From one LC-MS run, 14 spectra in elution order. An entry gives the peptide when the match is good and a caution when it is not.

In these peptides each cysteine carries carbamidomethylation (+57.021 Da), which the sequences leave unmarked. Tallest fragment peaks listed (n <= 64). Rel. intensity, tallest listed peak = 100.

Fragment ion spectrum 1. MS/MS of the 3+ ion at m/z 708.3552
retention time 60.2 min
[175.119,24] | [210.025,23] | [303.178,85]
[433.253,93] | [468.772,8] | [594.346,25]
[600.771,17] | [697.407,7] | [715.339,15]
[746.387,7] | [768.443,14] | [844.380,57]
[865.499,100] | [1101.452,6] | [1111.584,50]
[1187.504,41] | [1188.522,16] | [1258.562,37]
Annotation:
175.119: y1 +R
697.407: y6
768.443: y7 +A
865.499: y8 +P
433.253: y8²⁺
468.772: y9²⁺ +A
715.339: b6
844.380: b7 +E
1187.504: b10 +LDD
1258.562: b11 +A
Top candidate: RLSDNEELDDAPASAHVKR
Confidence in the match: fairly confident, 90%
Other candidates: none
Share of listed intensity explained: 63% | Observed mass: 2122.044 Da

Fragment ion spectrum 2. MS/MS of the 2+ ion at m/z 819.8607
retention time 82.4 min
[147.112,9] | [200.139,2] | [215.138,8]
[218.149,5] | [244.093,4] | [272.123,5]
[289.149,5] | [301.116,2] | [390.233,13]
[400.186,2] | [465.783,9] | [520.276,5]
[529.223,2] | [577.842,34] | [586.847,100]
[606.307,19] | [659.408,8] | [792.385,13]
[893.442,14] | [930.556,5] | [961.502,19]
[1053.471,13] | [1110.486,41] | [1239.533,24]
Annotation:
147.112: y1 +K
390.233: y4 +SGV
606.307: y6 +SE
792.385: y7 +W
893.442: y8 +T
1053.471: y9 +C
1110.486: y10 +G
1239.533: y11 +E
272.123: b3 +VGD
400.186: b4 +Q
529.223: b5 +E
244.093: int DQ
301.116: int GDQ
Top candidate: VGDQEGCTWSESGVK
Confidence in the match: fairly confident, 90%
Other candidates: none
Share of listed intensity explained: 45% | Observed mass: 1637.707 Da

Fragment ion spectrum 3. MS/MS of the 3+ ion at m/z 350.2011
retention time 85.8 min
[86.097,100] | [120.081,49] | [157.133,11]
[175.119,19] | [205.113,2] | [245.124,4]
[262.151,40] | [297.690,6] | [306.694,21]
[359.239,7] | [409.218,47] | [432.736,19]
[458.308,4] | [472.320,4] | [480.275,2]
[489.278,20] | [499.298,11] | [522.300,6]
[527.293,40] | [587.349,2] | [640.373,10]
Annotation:
175.119: y1 +R
262.151: y2 +S
409.218: y3 +F
205.113: y3²⁺
522.300: y4 +L
432.736: y7²⁺ +RGE
489.278: y8²⁺ +L
527.293: b5
640.373: b6 +L
245.124: y2-NH3
480.275: y8-H2O²⁺
157.133: a2
499.298: a5
86.097: L/I immonium
120.081: F immonium
Top candidate: ALRGELFSR
Confidence in the match: confident, 99%
Other candidates: none
Share of listed intensity explained: 90% | Observed mass: 1047.581 Da

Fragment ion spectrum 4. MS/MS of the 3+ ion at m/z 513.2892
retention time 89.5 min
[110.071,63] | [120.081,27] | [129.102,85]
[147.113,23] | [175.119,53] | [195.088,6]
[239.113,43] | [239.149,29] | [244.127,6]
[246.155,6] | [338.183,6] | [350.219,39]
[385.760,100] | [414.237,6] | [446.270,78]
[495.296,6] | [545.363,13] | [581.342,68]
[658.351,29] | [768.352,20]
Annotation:
147.113: y1 +K
545.363: y5
385.760: y7²⁺ +PK
239.113: b2 +TH
338.183: b3 +V
768.352: b7
129.102: y1-H2O
110.071: H immonium
Top candidate: THVDVTDPKLTALK
Confidence in the match: fairly confident, 90%
Other candidates: none
Share of listed intensity explained: 50% | Observed mass: 1536.846 Da

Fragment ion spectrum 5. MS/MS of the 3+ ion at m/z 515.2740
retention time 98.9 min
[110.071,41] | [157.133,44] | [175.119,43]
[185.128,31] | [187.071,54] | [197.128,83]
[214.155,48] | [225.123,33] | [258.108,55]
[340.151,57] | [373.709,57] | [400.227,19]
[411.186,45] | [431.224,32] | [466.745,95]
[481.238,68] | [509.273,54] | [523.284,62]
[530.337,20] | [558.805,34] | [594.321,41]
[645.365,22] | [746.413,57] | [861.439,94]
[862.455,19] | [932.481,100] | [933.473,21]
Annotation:
175.119: y1 +R
530.337: y4 +NLK
645.365: y5 +D
746.413: y6 +T
373.709: y6²⁺
861.439: y7 +D
431.224: y7²⁺
932.481: y8 +A
466.745: y8²⁺
523.284: y9²⁺ +L
558.805: y10²⁺ +A
594.321: y11²⁺ +A
225.123: b2-NH3
340.151: b3-NH3
411.186: b4-NH3
481.238: b5-H2O
214.155: a2
509.273: prec-H2O³⁺
157.133: int AL-CO
185.128: int AL
187.071: int DA
258.108: int DAA
Top candidate: QLDAALADTDNLKR
Confidence in the match: confident, 99%
Other candidates: none
Share of listed intensity explained: 86% | Observed mass: 1542.800 Da

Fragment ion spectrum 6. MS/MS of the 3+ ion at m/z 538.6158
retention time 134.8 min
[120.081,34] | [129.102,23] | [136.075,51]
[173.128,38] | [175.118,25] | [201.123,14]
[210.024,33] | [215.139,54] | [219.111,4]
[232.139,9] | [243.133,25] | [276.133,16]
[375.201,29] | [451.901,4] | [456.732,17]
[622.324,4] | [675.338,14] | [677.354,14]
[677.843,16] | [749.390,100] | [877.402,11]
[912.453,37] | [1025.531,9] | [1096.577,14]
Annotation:
175.118: y1 +R
232.139: y2 +G
749.390: y6
375.201: y6²⁺
912.453: y7 +Y
456.732: y7²⁺
1025.531: y8 +L
1096.577: y9 +A
622.324: y10²⁺ +F
243.133: b2 +IE
677.354: y11-H2O²⁺
677.843: y11-NH3²⁺
215.139: a2
219.111: int FA
276.133: int QF
120.081: F immonium
136.075: Y immonium
Top candidate: IEQFALYPYKEGR
Confidence in the match: confident, 99%
Other candidates: none
Share of listed intensity explained: 77% | Observed mass: 1612.826 Da

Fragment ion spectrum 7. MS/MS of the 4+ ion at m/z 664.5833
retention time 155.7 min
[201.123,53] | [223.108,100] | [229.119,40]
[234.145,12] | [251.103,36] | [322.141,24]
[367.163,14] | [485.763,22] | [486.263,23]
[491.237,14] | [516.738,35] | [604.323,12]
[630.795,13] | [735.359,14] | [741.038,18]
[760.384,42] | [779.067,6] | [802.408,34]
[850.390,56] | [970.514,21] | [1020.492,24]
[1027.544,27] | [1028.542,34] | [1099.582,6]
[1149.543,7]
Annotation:
234.145: y2 +SK
760.384: y14²⁺
741.038: y21³⁺
802.408: y23³⁺ +AL
251.103: b2 +SY
322.141: b3 +A
491.237: b10-H2O²⁺
223.108: a2
201.123: int LS
229.119: int DL
Top candidate: SYALGHIEGAHFADLDRDLSGPVSK
Confidence in the match: tentative, 60%
Other candidates: none
Observed mass: 2654.304 Da

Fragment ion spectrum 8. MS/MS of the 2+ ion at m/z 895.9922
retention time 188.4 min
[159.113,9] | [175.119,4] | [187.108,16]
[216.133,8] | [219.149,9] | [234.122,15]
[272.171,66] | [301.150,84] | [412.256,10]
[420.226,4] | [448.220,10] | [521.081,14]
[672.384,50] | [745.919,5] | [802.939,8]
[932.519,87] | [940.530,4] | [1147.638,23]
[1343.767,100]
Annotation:
175.119: y1 +R
932.519: y8
1147.638: y10 +SK
1343.767: y12 +PV
672.384: y12²⁺
745.919: y13²⁺ +F
802.939: y14²⁺ +N
187.108: b2 +SV
301.150: b3 +N
448.220: b4 +F
159.113: a2
420.226: a4
216.133: int SK
412.256: int PVSK
Top candidate: SVNFPVSKPELSALFR
Confidence in the match: fairly confident, 90%
Other candidates: none
Share of listed intensity explained: 80% | Observed mass: 1789.970 Da

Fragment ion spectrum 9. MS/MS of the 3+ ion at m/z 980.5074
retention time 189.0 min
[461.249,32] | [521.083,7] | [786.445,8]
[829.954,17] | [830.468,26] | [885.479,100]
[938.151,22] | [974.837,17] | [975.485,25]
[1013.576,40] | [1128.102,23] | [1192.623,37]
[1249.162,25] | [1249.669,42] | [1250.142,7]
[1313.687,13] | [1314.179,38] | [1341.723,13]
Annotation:
461.249: y4
885.479: y8
1013.576: y9 +K
1341.723: y12 +NDV
1128.102: y20²⁺
1192.623: y21²⁺ +E
1249.162: y22²⁺ +L
1313.687: y23²⁺ +E
974.837: prec-NH3³⁺
1249.669: y22²⁺ isotope
1314.179: y23²⁺ isotope
Top candidate: GAGQELENDTQKLTLNDVKPVLDGWAK
Confidence in the match: fairly confident, 90%
Other candidates: none
Share of listed intensity explained: 77% | Observed mass: 2938.500 Da

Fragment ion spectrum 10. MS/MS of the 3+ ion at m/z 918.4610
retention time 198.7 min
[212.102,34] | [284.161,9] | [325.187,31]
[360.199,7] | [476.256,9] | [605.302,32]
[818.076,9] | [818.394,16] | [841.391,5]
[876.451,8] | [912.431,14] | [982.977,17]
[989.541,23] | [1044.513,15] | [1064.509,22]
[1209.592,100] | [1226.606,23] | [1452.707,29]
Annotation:
360.199: y3 +QGR
841.391: y8
912.431: y9 +A
1209.592: y12 +PSL
605.302: y12²⁺
1452.707: y14 +GW
982.977: y20²⁺
1064.509: y21²⁺ +Y
1226.606: y24²⁺ +PNI
818.076: y24³⁺
284.161: b3-H2O
212.102: int PN
325.187: int PNI
Top candidate: TTVPNIYGAGDVIGWPSLASAAHDQGR
Confidence in the match: fairly confident, 90%
Other candidates: none
Share of listed intensity explained: 82% | Observed mass: 2752.361 Da

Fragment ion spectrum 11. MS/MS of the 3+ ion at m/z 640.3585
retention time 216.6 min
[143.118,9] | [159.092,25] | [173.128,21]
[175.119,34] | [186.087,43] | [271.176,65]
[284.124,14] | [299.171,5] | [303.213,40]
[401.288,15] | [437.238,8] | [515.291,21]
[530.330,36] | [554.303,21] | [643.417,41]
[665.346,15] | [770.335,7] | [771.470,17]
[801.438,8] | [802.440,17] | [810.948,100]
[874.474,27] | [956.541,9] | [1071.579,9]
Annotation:
175.119: y1 +R
401.288: y3 +LL
530.330: y4 +E
643.417: y5 +L
771.470: y6 +Q
956.541: y8 +GQ
1071.579: y9 +D
810.948: y14²⁺
186.087: b3 +GAG
299.171: b4 +L
271.176: y2-NH3
802.440: y14-NH3²⁺
437.238: int PPLE
665.346: int PPLELD
Top candidate: GAGLPPLELDGQQLELLR
Confidence in the match: confident, 99%
Other candidates: none
Share of listed intensity explained: 68% | Observed mass: 1918.054 Da

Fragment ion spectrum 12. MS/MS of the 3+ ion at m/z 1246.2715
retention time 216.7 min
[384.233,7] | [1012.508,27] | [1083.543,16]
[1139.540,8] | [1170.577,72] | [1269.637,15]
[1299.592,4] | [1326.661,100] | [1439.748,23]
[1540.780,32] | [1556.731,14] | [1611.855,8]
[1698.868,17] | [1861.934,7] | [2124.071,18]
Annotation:
1012.508: y8
1083.543: y9 +A
1170.577: y10 +S
1269.637: y11 +V
1326.661: y12 +G
1439.748: y13 +L
1540.780: y14 +T
1611.855: y15 +A
1698.868: y16 +S
1861.934: y17 +Y
384.233: b3 +QRV
1556.731: b30-H2O²⁺
Top candidate: QRVPANMSTTGESSITSQYSATLGVSAYELDLFGR
Confidence in the match: fairly confident, 90%
Other candidates: none
Share of listed intensity explained: 92% | Observed mass: 3735.793 Da

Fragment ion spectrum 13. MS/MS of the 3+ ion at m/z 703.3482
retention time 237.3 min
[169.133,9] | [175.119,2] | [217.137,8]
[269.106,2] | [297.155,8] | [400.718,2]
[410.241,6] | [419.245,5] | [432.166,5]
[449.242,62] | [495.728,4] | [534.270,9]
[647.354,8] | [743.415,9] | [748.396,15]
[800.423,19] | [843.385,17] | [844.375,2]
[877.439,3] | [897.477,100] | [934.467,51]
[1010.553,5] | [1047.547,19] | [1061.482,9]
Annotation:
175.119: y1 +R
419.245: y3 +ML
534.270: y4 +D
647.354: y5 +I
748.396: y6 +T
877.439: y7 +E
934.467: y8 +G
1047.547: y9 +L
269.106: b2 +MH
432.166: b3 +Y
843.385: b7
495.728: b8²⁺ +F
1061.482: b9 +A
Top candidate: MHYPSLNFALGETIDMLR
Confidence in the match: confident, 99%
Other candidates: none
Share of listed intensity explained: 39% | Observed mass: 2107.023 Da

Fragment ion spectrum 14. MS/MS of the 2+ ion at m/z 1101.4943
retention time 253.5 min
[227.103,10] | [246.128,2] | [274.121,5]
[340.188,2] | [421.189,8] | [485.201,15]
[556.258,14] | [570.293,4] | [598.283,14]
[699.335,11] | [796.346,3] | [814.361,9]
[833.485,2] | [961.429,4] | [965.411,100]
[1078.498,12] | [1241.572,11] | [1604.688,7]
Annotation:
965.411: y8
1078.498: y9 +L
1241.572: y10 +Y
1604.688: y13 +TDF
485.201: b4
598.283: b5 +I
699.335: b6 +T
814.361: b7 +D
961.429: b8 +F
796.346: b7-H2O
570.293: a5
227.103: int PE
340.188: int PEI
556.258: int PEITD
Top candidate: (pyro)-QFPEITDFYLPPEGCSYR
Confidence in the match: fairly confident, 90%
Other candidates: none
Share of listed intensity explained: 93% | Observed mass: 2200.974 Da

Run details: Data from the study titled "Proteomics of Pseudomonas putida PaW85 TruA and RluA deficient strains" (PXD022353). Sample: Pseudomonas putida KT2440. Recorded for this sample: strain: PaW85 (KT2440 isogenic); material: whole cells; genotype: rluA deletion; medium: M9 glucose + casamino acids; time: mid-log phase. Digestion protease: trypsin. Measurements were performed with LTQ Orbitrap XL as the instrument.